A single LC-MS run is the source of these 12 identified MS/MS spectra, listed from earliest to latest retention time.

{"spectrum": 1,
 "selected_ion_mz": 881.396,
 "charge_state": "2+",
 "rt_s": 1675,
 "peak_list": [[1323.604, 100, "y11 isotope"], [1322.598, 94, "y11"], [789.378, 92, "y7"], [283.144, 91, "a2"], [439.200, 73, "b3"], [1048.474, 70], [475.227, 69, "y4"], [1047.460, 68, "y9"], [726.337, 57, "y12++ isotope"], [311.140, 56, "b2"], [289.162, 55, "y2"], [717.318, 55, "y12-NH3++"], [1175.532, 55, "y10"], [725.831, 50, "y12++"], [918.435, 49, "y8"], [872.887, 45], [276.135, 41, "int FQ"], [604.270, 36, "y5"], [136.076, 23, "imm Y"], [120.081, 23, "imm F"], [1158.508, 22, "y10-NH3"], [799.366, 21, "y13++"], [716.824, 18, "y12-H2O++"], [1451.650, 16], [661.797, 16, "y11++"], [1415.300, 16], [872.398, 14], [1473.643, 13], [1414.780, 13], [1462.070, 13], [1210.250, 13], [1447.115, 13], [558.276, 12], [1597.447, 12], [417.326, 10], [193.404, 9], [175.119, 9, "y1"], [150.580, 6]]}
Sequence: YFQFQEEGKEGENR as its M+1 isotope
Posterior probability: 90%
Modified residues: none; Bonds covered: 11 of 13; Protein match: Actin-related protein 2/3 complex subunit 2 (ARPC2, O15144); Position in protein: 128-141

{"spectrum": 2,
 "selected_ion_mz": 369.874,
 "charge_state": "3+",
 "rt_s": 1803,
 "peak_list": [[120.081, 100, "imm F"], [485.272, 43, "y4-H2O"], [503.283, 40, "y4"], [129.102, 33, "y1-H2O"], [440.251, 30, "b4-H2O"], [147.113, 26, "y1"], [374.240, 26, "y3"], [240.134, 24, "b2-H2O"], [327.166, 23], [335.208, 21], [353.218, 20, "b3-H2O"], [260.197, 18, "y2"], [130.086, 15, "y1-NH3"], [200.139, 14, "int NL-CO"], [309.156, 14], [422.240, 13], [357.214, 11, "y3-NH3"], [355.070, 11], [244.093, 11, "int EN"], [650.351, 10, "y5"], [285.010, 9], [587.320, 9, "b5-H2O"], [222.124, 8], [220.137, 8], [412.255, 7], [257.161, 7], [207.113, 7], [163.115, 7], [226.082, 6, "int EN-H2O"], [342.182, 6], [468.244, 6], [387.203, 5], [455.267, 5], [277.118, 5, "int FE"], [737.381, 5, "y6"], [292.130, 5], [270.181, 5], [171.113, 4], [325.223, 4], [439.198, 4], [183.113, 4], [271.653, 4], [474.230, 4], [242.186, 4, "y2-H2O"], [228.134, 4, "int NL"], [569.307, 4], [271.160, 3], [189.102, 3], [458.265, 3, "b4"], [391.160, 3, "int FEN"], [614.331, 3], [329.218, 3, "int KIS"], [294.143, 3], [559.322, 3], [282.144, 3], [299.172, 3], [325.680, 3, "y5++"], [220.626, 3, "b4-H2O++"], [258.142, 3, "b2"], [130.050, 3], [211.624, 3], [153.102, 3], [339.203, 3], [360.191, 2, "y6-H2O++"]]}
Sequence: EKISFENLK
Posterior probability: 99%
Modified residues: none; Bonds covered: 7 of 8; Protein match: Cullin-5 (CUL5, Q93034); Position in protein: 612-620

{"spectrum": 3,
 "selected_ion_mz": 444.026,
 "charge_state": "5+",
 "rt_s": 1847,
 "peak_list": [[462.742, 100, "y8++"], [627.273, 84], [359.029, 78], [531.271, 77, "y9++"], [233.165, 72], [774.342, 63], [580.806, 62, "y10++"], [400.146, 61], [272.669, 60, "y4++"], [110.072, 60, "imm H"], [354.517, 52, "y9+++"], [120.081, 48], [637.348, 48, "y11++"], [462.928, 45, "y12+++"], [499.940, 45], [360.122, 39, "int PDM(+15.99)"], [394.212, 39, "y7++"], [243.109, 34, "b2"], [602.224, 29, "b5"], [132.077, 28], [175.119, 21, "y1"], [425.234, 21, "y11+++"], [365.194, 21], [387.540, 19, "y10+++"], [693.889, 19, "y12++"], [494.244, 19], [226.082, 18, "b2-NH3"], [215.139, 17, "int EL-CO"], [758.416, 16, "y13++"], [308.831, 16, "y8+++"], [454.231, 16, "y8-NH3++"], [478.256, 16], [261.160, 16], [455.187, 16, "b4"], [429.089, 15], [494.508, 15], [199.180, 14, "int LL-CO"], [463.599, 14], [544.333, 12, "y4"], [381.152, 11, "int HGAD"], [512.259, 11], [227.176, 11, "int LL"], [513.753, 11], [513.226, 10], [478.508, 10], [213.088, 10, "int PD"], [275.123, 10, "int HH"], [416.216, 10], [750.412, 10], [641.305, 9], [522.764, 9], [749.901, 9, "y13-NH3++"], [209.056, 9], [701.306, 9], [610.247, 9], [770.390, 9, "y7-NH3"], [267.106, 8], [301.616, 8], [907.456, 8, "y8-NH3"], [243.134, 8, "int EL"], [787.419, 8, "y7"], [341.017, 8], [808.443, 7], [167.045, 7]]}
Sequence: NQPDM(+15.99)VELLVHHGADVNRR
Posterior probability: 99%
Modified residues: oxidation on M5; Bonds covered: 12 of 18; Protein match: Ankyrin repeat and SOCS box protein 6 (ASB6, Q9NWX5); Position in protein: 114-132

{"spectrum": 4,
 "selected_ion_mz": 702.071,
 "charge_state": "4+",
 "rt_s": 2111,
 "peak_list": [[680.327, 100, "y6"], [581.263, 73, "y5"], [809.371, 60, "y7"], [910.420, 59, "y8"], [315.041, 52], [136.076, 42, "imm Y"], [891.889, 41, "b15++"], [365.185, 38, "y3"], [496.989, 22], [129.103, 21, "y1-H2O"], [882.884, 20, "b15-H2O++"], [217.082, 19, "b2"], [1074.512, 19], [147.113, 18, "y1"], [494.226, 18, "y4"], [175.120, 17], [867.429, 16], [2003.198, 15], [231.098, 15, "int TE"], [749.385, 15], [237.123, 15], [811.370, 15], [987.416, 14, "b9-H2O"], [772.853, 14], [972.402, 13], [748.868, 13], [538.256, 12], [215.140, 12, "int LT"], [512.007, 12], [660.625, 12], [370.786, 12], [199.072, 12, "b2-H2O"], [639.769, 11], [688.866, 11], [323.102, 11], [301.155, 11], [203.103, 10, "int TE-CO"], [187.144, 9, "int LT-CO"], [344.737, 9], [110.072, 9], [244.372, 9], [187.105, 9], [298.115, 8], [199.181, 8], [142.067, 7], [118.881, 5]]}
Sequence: ESESVSKEEKEQNYDLTEVSESMK
Posterior probability: 90%
Modified residues: none; Bonds covered: 9 of 23; Protein match: Protein ecdysoneless homolog (ECD, O95905); Position in protein: 435-458

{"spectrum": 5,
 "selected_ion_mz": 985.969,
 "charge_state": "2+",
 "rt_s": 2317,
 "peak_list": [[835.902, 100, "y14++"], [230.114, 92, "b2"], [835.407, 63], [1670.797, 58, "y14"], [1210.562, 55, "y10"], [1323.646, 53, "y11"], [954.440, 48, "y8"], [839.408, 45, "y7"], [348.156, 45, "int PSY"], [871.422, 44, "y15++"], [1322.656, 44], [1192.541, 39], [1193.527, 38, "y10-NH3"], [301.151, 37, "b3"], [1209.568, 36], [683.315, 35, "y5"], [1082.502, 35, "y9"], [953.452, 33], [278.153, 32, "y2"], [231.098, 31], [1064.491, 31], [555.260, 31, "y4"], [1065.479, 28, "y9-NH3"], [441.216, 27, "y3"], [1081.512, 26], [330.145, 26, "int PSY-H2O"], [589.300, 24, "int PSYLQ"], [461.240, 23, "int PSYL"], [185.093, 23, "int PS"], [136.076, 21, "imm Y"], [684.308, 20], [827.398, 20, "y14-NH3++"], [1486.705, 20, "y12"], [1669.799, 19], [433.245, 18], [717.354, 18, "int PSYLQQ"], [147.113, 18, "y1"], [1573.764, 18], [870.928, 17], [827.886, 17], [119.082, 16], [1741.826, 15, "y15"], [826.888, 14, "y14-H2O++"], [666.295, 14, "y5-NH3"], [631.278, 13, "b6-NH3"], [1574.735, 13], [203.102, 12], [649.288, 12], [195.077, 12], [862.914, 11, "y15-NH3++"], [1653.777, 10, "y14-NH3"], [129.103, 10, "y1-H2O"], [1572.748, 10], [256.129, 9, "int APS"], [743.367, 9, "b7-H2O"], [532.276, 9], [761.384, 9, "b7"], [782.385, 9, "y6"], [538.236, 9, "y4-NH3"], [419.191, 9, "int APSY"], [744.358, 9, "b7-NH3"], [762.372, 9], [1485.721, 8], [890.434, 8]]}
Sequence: TQAPSYLQQN(+0.98)GVQNYMK
Posterior probability: 90%
Modified residues: deamidation on N10; Bonds covered: 14 of 16; Protein match: Cullin-5 (CUL5, Q93034); Position in protein: 216-232

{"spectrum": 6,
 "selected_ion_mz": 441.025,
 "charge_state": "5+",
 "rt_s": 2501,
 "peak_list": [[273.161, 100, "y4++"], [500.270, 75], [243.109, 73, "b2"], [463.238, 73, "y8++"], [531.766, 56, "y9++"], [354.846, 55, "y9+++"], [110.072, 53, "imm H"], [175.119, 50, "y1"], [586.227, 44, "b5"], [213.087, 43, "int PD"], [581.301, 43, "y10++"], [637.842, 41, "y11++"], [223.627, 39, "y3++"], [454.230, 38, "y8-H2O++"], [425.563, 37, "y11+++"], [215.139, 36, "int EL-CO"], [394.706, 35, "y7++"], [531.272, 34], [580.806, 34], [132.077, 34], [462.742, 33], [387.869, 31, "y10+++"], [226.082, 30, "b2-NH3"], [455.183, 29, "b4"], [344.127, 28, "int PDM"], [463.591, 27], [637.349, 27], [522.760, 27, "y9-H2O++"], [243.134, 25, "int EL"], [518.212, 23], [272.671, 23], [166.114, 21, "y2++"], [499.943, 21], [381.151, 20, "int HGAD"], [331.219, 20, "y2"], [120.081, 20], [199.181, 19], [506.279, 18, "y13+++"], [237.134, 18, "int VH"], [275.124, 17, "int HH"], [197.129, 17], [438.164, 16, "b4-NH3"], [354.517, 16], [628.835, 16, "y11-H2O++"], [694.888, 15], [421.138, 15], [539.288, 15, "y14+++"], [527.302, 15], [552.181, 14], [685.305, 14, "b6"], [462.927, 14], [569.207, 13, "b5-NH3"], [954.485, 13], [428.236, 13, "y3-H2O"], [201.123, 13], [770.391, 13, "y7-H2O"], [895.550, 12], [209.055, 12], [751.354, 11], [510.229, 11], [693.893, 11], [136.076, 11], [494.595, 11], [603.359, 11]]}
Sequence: NQPDMVELLVHHGADVN(+0.98)RR
Posterior probability: 98%
Modified residues: deamidation on N17; Bonds covered: 13 of 18; Protein match: Ankyrin repeat and SOCS box protein 6 (ASB6, Q9NWX5); Position in protein: 114-132

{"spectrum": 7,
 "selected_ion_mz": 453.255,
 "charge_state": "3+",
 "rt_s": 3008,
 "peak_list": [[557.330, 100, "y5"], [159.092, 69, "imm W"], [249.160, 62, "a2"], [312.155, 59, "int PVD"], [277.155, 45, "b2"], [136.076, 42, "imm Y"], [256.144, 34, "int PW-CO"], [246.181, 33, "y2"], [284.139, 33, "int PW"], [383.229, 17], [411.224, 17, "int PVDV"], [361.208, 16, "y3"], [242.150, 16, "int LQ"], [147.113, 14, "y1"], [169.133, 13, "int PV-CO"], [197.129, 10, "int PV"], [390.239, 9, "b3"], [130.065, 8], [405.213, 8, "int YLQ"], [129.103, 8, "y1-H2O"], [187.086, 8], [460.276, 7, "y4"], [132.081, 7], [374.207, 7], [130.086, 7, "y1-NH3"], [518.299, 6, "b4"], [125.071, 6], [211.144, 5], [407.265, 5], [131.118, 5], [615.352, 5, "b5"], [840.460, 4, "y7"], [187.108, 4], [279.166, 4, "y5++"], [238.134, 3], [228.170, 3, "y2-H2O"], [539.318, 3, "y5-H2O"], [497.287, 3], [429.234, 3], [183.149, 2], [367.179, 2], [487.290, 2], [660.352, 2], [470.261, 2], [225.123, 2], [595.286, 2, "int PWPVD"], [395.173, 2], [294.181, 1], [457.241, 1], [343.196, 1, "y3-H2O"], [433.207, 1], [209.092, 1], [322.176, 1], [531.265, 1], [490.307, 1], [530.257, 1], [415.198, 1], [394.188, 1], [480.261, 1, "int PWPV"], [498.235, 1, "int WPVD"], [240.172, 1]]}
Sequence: LYLQPWPVDVK
Posterior probability: 99%
Modified residues: none; Bonds covered: 9 of 10; Protein match: Ankyrin repeat and SOCS box protein 6 (ASB6, Q9NWX5); Position in protein: 385-395

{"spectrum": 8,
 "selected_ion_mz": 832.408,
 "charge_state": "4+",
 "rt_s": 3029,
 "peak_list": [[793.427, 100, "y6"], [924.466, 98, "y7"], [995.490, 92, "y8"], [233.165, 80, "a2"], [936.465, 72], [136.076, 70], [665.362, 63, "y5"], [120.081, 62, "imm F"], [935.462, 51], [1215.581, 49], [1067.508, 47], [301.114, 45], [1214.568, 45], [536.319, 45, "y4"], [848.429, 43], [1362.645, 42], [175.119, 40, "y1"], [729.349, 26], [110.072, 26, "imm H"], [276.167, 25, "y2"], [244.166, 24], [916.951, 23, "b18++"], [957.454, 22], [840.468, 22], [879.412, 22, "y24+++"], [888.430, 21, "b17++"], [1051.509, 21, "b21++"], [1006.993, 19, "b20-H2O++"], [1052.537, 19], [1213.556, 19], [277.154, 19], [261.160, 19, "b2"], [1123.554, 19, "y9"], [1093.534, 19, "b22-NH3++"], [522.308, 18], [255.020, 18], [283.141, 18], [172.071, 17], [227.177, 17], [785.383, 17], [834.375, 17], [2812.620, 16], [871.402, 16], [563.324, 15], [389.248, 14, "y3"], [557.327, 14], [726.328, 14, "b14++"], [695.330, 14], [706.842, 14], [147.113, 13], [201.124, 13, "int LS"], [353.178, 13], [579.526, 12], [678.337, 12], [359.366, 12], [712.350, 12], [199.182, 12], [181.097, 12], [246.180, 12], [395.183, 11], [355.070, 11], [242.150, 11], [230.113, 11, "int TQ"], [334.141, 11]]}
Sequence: FLSGTSPHGTNQHSPQVGPTATQAMQEFLTR as its M+1 isotope
Posterior probability: 90%
Modified residues: none; Bonds covered: 15 of 30; Protein match: Dual E2 ubiquitin-conjugating enzyme/E3 ubiquitin-protein ligase BIRC6 (BIRC6, Q9NR09); Position in protein: 2765-2795

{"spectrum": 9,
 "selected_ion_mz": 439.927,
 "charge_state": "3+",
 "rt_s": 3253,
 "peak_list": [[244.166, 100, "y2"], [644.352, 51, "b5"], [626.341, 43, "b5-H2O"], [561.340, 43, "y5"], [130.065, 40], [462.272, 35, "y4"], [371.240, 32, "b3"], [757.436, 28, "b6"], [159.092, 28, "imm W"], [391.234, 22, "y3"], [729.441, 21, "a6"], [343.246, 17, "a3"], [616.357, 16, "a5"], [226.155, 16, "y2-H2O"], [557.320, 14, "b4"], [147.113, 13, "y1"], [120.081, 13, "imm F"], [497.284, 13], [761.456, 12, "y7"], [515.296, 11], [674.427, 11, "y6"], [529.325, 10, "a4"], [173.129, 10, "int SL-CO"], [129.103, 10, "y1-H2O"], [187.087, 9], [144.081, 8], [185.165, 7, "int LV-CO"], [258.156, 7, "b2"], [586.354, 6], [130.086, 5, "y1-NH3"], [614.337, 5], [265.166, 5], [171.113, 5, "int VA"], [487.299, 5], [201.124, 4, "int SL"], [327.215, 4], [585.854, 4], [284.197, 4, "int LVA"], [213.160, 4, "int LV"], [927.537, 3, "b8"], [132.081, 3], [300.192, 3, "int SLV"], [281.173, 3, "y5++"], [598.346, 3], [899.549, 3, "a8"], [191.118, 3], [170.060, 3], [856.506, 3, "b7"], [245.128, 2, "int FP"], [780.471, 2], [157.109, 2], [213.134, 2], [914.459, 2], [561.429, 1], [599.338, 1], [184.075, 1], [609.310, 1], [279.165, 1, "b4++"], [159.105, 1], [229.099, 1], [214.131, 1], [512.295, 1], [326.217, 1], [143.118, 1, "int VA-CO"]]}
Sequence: RTLWSLVAFPK
Posterior probability: 99%
Modified residues: none; Bonds covered: 9 of 10; Protein match: Cullin-5 (CUL5, Q93034); Position in protein: 632-642

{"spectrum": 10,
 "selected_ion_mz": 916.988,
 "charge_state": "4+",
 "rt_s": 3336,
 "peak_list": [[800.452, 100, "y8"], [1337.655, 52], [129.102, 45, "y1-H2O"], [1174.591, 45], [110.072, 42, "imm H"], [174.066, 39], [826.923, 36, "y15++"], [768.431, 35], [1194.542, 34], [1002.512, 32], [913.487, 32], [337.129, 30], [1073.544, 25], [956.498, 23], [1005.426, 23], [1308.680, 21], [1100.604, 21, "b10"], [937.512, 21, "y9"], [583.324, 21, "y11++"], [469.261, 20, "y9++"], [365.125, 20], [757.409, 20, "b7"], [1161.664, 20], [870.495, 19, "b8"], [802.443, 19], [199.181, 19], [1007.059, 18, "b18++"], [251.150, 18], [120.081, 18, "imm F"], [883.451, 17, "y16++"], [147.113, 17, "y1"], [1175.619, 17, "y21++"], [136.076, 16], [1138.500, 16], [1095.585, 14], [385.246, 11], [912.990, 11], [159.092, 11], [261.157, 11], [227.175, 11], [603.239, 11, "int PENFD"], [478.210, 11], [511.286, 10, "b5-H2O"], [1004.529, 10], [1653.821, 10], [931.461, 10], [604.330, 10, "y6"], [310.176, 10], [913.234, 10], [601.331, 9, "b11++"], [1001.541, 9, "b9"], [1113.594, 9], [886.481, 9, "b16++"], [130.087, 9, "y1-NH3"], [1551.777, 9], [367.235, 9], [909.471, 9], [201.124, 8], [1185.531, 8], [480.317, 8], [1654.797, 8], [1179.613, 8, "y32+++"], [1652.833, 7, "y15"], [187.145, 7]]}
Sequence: KAETVLDLMVTNSQKLQLPENFDIHPVGSLAEK
Posterior probability: 90%
Modified residues: none; Bonds covered: 15 of 32; Protein match: Ankyrin repeat and SOCS box protein 6 (ASB6, Q9NWX5); Position in protein: 325-357

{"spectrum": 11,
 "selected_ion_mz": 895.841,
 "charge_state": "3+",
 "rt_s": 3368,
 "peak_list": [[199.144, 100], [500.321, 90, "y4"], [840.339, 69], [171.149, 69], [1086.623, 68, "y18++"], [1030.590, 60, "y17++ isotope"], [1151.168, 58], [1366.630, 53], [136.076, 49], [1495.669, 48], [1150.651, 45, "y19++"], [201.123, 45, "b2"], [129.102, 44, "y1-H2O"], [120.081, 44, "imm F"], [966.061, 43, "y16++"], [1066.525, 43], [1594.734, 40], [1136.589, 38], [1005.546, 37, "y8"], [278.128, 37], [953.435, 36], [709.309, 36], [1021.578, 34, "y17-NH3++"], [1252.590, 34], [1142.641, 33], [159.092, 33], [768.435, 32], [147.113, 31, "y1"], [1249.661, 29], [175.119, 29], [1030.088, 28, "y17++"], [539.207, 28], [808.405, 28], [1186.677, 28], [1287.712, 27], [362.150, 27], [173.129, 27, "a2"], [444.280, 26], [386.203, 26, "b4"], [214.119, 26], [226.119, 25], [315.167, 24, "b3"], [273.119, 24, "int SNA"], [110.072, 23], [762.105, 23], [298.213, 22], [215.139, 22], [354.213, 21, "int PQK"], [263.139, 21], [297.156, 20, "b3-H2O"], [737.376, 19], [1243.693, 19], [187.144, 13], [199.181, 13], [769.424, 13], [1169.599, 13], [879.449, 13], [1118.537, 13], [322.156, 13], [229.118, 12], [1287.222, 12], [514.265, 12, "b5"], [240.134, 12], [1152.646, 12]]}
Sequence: ISNAQLQTELVEILKNMFLPQKK
Posterior probability: 90%
Modified residues: none; Bonds covered: 9 of 22; Protein match: Cullin-5 (CUL5, Q93034); Position in protein: 729-751

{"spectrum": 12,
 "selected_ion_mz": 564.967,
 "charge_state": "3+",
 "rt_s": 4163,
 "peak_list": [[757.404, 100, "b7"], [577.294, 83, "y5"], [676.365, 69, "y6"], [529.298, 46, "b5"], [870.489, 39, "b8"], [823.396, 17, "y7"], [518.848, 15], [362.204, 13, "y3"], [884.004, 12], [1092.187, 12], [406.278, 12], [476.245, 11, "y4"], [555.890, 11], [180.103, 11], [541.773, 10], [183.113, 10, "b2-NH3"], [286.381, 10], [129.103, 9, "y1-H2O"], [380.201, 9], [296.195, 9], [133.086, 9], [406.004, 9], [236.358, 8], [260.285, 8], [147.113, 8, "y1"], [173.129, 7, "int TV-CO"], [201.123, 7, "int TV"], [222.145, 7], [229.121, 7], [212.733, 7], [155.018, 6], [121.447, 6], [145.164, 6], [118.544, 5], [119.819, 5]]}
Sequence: KAETVLDLM(+15.99)VTNSQK
Posterior probability: 99%
Modified residues: oxidation on M9; Bonds covered: 8 of 14; Protein match: Ankyrin repeat and SOCS box protein 6 (ASB6, Q9NWX5); Position in protein: 325-339

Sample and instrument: Material from Homo sapiens was analysed. Digestion of the proteins employed trypsin. Frag. method: HCD.